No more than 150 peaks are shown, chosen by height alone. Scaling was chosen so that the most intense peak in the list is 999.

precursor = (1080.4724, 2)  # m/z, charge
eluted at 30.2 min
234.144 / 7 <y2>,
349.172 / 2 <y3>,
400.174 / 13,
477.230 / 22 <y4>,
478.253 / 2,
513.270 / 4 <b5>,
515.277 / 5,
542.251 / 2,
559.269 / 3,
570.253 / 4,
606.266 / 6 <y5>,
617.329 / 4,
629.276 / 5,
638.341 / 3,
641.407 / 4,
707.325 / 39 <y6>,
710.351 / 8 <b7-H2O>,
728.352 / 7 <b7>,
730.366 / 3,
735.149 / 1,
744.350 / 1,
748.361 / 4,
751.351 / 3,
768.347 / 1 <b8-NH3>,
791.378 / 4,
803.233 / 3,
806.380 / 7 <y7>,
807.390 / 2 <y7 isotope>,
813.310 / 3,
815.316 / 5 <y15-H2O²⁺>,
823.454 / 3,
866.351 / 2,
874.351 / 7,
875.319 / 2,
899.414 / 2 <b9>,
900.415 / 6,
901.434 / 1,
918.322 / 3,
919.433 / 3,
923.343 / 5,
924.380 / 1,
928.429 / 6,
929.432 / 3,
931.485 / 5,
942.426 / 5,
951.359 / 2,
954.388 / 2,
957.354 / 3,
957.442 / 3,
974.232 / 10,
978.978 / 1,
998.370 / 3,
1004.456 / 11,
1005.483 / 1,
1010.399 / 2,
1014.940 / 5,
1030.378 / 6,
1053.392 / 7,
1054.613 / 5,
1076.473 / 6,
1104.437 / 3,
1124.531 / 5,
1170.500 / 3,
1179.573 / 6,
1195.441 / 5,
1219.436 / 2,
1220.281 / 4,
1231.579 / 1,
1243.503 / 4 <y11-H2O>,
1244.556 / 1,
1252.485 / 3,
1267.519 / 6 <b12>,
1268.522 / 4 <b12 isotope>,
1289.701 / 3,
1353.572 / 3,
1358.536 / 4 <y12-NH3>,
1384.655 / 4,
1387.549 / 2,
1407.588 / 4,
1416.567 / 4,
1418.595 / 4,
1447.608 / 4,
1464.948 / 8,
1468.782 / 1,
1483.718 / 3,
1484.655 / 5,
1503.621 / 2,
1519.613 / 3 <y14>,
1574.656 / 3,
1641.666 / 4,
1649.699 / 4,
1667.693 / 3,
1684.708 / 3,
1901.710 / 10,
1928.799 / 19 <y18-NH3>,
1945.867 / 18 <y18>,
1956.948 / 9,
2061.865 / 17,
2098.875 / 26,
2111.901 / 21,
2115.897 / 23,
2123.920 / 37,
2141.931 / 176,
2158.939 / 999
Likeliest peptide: VDNALQSGNSQESVTEQDSK plus an aluminium ion in place of three protons (+23.958 Da), site not determined (0.40); alternatively none of these (0.60)

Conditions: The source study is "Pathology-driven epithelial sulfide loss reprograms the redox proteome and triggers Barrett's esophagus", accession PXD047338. Species of origin: Homo sapiens. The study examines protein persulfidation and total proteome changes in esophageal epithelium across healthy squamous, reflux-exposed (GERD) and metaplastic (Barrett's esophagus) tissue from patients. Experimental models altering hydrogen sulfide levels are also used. Sample details: material: esophageal biopsy. Proteolytic enzyme: trypsin. MS/MS acquired on timsTOF Pro 2.